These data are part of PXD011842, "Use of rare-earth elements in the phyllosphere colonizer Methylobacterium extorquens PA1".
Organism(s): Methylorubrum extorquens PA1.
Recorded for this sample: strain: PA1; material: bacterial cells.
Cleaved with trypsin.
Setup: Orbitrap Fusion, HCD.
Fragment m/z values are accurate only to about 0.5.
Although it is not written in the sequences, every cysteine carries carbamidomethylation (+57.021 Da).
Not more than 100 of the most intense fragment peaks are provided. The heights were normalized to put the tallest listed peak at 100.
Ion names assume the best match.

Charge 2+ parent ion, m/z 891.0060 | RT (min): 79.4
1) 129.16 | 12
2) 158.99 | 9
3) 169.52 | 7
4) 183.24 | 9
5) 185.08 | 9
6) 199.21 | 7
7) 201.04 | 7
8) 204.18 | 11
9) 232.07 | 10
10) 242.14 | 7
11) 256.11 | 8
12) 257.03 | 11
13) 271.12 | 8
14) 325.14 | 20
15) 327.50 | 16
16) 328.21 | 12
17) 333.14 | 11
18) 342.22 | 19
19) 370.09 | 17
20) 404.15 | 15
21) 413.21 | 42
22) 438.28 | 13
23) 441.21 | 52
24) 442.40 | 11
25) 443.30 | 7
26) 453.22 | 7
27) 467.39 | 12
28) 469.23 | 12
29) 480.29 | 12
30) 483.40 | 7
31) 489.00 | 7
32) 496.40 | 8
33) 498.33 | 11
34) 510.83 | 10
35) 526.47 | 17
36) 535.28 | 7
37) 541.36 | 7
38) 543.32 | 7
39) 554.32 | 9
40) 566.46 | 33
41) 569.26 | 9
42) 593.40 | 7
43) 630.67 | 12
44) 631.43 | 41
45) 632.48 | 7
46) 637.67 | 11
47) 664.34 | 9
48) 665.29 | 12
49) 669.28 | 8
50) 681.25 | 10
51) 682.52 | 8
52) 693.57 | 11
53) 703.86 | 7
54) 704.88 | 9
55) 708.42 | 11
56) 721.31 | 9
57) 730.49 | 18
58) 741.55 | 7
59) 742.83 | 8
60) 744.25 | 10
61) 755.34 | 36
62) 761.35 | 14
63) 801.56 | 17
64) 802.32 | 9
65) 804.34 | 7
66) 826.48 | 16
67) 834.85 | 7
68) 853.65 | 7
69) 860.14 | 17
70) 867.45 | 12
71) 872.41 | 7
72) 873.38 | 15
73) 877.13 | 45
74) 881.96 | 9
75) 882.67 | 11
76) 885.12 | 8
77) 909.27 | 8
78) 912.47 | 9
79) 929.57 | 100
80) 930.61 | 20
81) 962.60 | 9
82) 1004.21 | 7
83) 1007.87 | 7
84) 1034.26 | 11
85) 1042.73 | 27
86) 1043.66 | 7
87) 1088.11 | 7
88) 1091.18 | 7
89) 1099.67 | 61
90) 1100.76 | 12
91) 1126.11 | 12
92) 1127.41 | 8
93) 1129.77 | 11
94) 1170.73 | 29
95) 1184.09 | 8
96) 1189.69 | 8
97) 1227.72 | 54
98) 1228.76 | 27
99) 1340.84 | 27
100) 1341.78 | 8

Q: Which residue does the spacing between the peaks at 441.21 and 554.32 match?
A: The gap equals 113.11 and corresponds to leucine or isoleucine (L/I), which has a residue mass of 113.08.

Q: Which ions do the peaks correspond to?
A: {"232.07": "y2", "333.14": "y3", "404.15": "y4", "631.43": "y7", "730.49": "y8", "801.56": "y9", "872.41": "y10", "929.57": "y11", "1042.73": "y12", "1099.67": "y13", "1170.73": "y14", "1227.72": "y15", "1340.84": "y16", "185.08": "b2", "242.14": "b3", "441.21": "b6", "554.32": "b7", "682.52": "b9", "541.36": "y13-H2O^2", "593.40": "b8-H2O", "664.34": "b9-H2O", "962.60": "b13-H2O", "1189.69": "b16-H2O", "271.12": "a4", "342.22": "a5", "413.21": "a6", "526.47": "a7", "881.96": "prec-H2O^2", "442.40": "b6 13C", "632.48": "y7 13C", "930.61": "y11 13C", "1043.66": "y12 13C", "1100.76": "y13 13C", "1228.76": "y15 13C", "1341.78": "y16 13C"}

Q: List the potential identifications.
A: ALGGAALGAGLGAAVGGLATGR
Probability: 0.99